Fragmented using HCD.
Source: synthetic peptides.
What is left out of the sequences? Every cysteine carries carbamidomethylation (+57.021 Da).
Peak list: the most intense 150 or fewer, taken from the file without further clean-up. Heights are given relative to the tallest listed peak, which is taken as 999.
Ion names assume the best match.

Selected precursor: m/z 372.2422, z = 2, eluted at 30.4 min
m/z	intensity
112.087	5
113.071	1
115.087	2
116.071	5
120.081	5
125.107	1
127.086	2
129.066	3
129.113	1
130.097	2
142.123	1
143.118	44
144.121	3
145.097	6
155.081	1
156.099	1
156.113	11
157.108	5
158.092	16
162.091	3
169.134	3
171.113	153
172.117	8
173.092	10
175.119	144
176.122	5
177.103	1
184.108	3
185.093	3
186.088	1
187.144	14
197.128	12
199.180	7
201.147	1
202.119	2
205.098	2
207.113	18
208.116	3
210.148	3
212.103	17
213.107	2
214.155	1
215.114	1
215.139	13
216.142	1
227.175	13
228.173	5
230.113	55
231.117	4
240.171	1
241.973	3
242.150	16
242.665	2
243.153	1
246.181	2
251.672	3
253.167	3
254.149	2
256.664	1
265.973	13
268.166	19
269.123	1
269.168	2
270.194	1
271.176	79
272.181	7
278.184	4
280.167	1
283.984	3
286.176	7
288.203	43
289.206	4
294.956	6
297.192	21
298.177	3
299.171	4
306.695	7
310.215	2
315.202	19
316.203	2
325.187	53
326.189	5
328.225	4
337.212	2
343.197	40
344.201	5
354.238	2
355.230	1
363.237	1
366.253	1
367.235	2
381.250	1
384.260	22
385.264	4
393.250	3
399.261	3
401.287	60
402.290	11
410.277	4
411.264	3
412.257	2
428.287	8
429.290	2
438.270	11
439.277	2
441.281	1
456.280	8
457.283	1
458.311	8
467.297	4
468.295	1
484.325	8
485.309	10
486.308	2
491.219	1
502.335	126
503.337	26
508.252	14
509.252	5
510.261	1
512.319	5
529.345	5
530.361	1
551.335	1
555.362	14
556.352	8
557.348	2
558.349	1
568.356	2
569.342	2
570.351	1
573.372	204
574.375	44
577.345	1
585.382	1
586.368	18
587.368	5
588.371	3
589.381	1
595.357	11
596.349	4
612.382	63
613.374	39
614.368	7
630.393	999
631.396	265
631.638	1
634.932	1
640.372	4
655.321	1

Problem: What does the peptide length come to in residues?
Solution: Residue count: 7.

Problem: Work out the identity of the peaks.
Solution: 630.393 (y_6); 631.396 (y_6 M+1); 573.372 (y_5); 171.113 (b_2); 175.119 (y_1); 502.335 (y_4); 271.176 (y_2-NH3); 612.382 (y_6-H2O); 401.287 (y_3); 230.113 (int GAT); 325.187 (b_4-H2O); 574.375 (y_5 M+1); 143.118 (a_2); 288.203 (y_2); 343.197 (b_4); 503.337 (y_4 M+1); 384.260 (y_3-NH3); 268.166 (int ATI-H2O); 315.202 (a_4); 212.103 (int GAT-H2O); 242.150 (b_3); 158.092 (y_1-NH3); 187.144 (int TI-CO); 555.362 (y_5-H2O); 227.175 (int IL); 215.139 (int TI); 197.128 (int TI-H2O); 438.270 (b_5-H2O); 402.290 (y_3 M+1); 173.092 (int AT); 485.309 (y_4-NH3); 456.280 (b_5); 172.117 (b_2 M+1); 484.325 (y_4-H2O); 428.287 (a_5); 272.181 (y_2-NH3 M+1); 199.180 (int IL-CO); 306.695 (y_6-H2O++); 286.176 (int ATI); 145.097 (int AT-CO); 176.122 (y_1 M+1); 326.189 (b_4-H2O M+1); 157.108 (y_1-H2O); 344.201 (b_4 M+1); 112.087 (imm R-NH3); 289.206 (y_2 M+1); 278.184 (y_5-H2O++); 328.225 (int TIL); 385.264 (y_3-NH3 M+1); 231.117 (int GAT M+1); 144.121 (a_2 M+1); 251.672 (y_4++); 129.066 (int GA); 399.261 (int ATIL); 269.168 (int ATI-H2O M+1); 429.290 (a_5 M+1); 316.203 (a_4 M+1); 439.277 (b_5-H2O M+1); 213.107 (int GAT-H2O M+1); 242.665 (y_4-H2O++); 486.308 (y_4-NH3 M+1); 310.215 (int TIL-H2O); 155.081 (int AT-H2O); 214.155 (a_3); 216.142 (int TI M+1); 129.113 (imm R); 457.283 (b_5 M+1); 363.237 (precursor-H2O++); 243.153 (b_3 M+1); 270.194 (y_2-H2O)

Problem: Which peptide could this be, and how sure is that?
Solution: IGATILR
Confidence in the match: 0.99
Next best: none found

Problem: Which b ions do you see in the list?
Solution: b2, b3, b4 and b5.